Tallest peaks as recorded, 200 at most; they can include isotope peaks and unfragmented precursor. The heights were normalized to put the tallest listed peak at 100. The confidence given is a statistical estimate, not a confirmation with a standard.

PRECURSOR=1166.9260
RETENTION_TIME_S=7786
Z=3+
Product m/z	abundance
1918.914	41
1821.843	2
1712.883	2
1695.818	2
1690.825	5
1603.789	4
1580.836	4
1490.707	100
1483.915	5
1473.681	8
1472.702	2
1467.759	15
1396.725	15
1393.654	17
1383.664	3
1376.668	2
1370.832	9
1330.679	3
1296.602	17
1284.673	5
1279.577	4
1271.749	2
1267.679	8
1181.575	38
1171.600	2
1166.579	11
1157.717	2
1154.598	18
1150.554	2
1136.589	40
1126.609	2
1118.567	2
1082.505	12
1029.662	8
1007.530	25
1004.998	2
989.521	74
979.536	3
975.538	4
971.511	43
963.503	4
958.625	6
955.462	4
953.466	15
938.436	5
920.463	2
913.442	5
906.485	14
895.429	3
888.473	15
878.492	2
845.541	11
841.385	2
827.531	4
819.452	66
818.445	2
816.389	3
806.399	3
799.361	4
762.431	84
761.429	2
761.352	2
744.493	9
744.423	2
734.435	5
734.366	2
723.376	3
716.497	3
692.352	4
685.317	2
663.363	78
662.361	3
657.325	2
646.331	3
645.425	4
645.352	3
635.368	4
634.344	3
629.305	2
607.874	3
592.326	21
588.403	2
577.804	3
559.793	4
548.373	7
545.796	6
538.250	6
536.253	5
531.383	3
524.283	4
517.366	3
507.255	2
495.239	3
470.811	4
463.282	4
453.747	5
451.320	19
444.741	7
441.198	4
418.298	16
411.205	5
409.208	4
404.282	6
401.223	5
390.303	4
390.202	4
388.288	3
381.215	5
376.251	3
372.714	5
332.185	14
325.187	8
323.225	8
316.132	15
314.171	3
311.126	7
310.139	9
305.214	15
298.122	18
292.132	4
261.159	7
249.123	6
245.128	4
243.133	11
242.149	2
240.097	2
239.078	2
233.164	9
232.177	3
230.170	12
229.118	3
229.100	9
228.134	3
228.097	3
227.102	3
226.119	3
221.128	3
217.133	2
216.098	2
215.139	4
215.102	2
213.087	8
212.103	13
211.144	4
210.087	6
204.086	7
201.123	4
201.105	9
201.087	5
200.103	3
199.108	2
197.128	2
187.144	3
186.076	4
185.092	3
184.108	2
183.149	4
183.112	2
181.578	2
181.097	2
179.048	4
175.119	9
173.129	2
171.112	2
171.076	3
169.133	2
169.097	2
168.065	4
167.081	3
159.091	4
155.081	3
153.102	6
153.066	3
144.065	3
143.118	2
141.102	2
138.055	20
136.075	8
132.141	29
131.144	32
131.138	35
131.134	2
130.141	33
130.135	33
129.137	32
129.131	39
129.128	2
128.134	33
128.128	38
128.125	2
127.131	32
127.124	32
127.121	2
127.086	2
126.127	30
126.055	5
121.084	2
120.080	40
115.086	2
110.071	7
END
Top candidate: (tmtpro)-GTEAVGSTFLEAIPMSLPPDVEFNRPFLC(cam)
Confidence in the match: 0.99
Could also be: none
Modifications: a TMTpro tag on the N-terminus and carbamidomethylation on C29
Molecular formula: C152[13C]7H245N35[15N]2O47S2
Monoisotopic mass: 3497.7536 Da
Error: +0.7 ppm
Explained intensity: 73%
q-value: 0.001
Observed mass: 3497.756 Da
Identified fragments: 179.048 y1+, 292.132 y2+, 536.253 y4+, 692.352 y5+, 806.399 y6+, 953.466 y7+, 1082.505 y8+, 1181.575 y9+, 1296.602 y10+, 1393.654 y11+, 1490.707 y12+, 1603.789 y13+, 1690.825 y14+, 1918.914 y16+, 463.282 b2+, 592.326 b3+, 663.363 b4+, 762.431 b5+, 819.452 b6+, 906.485 b7+, 1007.530 b8+, 1154.598 b9+, 1267.679 b10+, 1396.725 b11+, 1467.759 b12+, 1580.836 b13+, 1279.577 y10-NH3+, 1472.702 y12-H2O+, 1473.681 y12-NH3+, 645.352 b4-H2O+, 744.423 b5-H2O+, 888.473 b7-H2O+, 989.521 b8-H2O+, 1136.589 b9-H2O+, 635.368 a4+, 734.435 a5+, 878.492 a7+, 979.536 a8+, 1126.609 a9+, 143.118 int AV-CO, 171.112 int AV, 173.129 int SL-CO, 183.112 int SL-H2O, 183.149 int IP-CO, 185.092 int PD-CO, 201.087 int EA, 201.105 int PM-CO, 201.123 int SL, 211.144 int IP, 213.087 int PD, 215.102 int DV, 215.139 int LE-CO, 217.133 int PF-CO, 221.128 int TF-CO, 228.134 int AVG, 229.100 int PM, 229.118 int VE, 233.164 int FL-CO, 243.133 int LE, 245.128 int PF, 249.123 int TF, 261.159 int FL, 298.122 int PMS-H2O, 310.139 int PPD, 314.171 int LEA, 316.132 int PMS, 390.202 int FLE, 409.208 int PPDV, 441.198 int PDVE, 538.250 int PPDVE, 685.317 int PPDVEF, 120.080 immonium F, 305.214 whole tag, 126.127 reporter ion, 127.121 reporter ion, 127.124 reporter ion, 127.131 reporter ion, 128.125 reporter ion, 128.128 reporter ion, 128.134 reporter ion, 129.128 reporter ion, 129.131 reporter ion, 129.137 reporter ion, 130.135 reporter ion, 130.141 reporter ion, 131.134 reporter ion, 131.138 reporter ion, 131.144 reporter ion, 132.141 reporter ion, 121.084 immonium F isotope

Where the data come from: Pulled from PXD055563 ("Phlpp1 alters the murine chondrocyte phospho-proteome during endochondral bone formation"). Taxonomy: Mus musculus. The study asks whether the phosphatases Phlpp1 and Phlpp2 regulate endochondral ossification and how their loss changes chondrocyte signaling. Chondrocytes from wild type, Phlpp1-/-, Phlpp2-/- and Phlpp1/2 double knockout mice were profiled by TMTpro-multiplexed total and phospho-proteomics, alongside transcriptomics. Sample details: material: chondrocytes; extract: total protein (unenriched); fraction: 08. Proteolytic enzyme: trypsin. Instrument used: Orbitrap Fusion Lumos.